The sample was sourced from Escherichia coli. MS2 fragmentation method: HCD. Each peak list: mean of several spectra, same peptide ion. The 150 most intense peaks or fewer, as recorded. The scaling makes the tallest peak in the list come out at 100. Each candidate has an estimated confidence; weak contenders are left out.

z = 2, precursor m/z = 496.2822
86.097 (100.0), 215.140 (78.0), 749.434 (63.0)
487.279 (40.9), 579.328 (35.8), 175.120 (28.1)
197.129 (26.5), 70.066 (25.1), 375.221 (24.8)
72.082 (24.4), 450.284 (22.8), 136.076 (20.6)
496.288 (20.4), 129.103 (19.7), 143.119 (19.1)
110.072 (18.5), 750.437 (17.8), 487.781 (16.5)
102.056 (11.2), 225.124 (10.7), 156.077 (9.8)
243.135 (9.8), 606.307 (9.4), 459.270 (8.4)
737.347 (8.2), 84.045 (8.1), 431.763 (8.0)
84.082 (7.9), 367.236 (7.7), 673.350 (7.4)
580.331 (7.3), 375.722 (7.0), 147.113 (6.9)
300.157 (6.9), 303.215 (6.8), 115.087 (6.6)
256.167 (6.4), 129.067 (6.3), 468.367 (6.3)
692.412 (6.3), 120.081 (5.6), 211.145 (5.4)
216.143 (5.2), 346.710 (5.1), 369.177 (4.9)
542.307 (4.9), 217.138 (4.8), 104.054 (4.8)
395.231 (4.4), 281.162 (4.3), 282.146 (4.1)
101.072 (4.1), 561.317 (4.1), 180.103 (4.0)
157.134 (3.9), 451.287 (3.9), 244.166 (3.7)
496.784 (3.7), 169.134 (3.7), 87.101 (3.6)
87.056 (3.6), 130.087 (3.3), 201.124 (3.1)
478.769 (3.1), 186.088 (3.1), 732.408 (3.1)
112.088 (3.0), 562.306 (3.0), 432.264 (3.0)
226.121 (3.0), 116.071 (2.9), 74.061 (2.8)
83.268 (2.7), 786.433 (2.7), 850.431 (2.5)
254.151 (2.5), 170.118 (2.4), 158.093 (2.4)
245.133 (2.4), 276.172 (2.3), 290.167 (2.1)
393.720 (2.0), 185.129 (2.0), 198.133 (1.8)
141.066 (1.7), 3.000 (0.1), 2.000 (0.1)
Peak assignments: y1 175.12; y2 303.22; y3 450.28; y4 579.33; y4++ 290.17; y5 692.41; y5++ 346.71; y6 749.43; y6++ 375.22; y7++ 431.76; b2 243.14; b3 300.16; y1-NH3 158.09; y4-H2O 561.32; y4-NH3 562.31; y4-H2O++ 281.16; y6-NH3 732.41; b2-H2O 225.12; b3-H2O 282.15; b4-H2O 395.23; a1 102.06; a2 215.14; parent-H2O++ 487.28; parent++ 496.29; internal-FK 276.17; immonium E-H2O 84.05; immonium K-NH3 84.08; immonium L/I 86.10; immonium R-NH3 112.09; immonium F 120.08; immonium L/I iso1 87.10; a2 iso1 216.14; y6++ iso1 375.72; y7++ iso1 432.26; y3 iso1 451.29; parent-H2O++ iso1 487.78; parent++ iso1 496.78; y4 iso1 580.33; y6 iso1 750.44
Candidates, best first:
1. EIGLEFKR | 99%
PTMs: none; Explained intensity: 65%; Backbone bonds with an ion: 7 of 7; Species: Escherichia coli